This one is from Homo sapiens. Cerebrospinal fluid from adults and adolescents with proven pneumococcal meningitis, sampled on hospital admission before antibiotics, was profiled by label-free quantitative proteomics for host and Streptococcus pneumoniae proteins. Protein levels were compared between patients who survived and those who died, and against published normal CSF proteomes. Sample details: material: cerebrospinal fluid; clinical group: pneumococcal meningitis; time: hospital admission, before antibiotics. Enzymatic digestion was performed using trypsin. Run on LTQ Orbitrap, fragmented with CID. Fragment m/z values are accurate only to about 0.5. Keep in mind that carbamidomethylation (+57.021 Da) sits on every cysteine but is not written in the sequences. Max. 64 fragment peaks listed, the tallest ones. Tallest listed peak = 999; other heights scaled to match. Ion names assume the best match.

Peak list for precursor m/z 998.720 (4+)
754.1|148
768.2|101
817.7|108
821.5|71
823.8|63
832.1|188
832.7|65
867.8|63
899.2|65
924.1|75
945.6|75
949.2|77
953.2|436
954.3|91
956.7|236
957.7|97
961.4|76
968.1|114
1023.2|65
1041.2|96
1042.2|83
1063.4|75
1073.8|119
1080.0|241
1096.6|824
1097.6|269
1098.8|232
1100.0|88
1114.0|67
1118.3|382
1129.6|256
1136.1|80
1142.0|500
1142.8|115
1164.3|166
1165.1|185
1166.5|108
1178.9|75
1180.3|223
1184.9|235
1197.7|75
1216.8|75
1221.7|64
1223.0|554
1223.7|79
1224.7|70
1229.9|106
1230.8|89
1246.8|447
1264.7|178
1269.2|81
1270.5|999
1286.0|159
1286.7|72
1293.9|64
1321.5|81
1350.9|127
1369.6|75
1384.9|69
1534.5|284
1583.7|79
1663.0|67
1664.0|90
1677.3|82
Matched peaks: no assignments
Candidate sequences: no reliable match
Neutral mass: 3990.851 Da